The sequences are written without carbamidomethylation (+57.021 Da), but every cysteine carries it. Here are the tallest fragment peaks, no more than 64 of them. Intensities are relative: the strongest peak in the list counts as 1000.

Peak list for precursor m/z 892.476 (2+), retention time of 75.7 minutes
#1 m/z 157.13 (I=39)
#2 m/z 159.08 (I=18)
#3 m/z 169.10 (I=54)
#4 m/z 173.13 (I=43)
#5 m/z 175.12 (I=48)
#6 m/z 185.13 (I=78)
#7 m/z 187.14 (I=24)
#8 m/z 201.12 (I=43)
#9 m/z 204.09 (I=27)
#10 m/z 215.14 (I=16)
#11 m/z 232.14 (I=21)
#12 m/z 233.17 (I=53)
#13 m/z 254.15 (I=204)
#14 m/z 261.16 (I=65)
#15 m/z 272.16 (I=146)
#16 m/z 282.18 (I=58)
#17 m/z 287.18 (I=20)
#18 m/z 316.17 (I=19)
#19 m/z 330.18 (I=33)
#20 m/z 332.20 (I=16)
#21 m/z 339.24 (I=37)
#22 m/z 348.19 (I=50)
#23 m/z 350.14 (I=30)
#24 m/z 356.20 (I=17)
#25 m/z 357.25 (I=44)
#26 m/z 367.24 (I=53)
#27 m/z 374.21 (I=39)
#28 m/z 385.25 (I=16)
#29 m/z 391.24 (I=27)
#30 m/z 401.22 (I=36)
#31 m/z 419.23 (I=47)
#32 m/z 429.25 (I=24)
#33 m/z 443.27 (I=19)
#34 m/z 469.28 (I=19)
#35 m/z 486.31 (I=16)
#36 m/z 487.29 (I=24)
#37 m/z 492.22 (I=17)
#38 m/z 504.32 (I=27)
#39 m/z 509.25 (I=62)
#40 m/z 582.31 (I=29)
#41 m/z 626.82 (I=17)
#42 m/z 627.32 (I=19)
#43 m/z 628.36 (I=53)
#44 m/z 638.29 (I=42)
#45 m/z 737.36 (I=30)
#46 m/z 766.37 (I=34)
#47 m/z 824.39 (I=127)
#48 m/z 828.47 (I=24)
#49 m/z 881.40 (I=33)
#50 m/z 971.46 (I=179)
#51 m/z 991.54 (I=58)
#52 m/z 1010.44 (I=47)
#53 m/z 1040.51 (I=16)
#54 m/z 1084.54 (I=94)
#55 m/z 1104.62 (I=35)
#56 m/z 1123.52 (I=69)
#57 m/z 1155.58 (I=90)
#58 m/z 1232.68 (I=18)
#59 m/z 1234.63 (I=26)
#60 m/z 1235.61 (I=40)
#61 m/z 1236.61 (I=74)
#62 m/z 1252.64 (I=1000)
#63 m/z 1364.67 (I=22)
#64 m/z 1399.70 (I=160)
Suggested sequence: LASLFPALFSVENYGR
ID confidence: 99%
Molecular formula: C84H126N20O23; Matched intensity: 78%; Bond coverage: 13 of 15; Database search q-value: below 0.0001; Source protein: Multiple inositol polyphosphate phosphatase 1 (MINPP1, A0A6J2D9I7); Protein's organism: Zalophus californianus; Neutral mass: 1782.937 Da; Residues whose order the peaks leave open: L1-A2, N13-Y14
Peak identities: 175.12 is y1+, 232.14 is y2+, 509.25 is y4+, 638.29 is y5+, 737.36 is y6+, 824.39 is y7+, 971.46 is y8+, 1084.54 is y9+, 1155.58 is y10+, 1252.64 is y11+, 626.82 is y11++, 1399.70 is y12+, 185.13 is b2+, 272.16 is b3+, 385.25 is b4+, 492.22 is y4-NH3+, 1234.63 is y11-H2O+, 1235.61 is y11-NH3+, 254.15 is b3-H2O+, 367.24 is b4-H2O+, 157.13 is a2+, 357.25 is a4+, 159.08 is int(AS), 169.10 is int(PA), 173.13 is int(SL-CO), 201.12 is int(SL), 233.17 is int(LF-CO), 261.16 is int(LF), 282.18 is int(PAL), 316.17 is int(FPA), 330.18 is int(SLF-H2O), 332.20 is int(ALF), 348.19 is int(SLF), 419.23 is int(ASLF), 429.25 is int(LFPA), 627.32 is y11++ M+1
Likely co-fragmented peptide: ADYAQLLEDMQNAFR [z=2] - 350.14 is b3+, 766.37 is y6+, 881.40 is y7+, 1010.44 is y8+, 1123.52 is y9+, 1236.61 is y10+, 1364.67 is y11+

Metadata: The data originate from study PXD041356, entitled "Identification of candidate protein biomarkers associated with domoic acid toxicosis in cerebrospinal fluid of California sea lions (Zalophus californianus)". The analysed material came from Zalophus californianus. Recorded for this sample: material: cerebrospinal fluid; setting: stranded animals in rehabilitation, collected post-mortem. Peptides were produced with trypsin as the protease. Instrument: Orbitrap Fusion Lumos.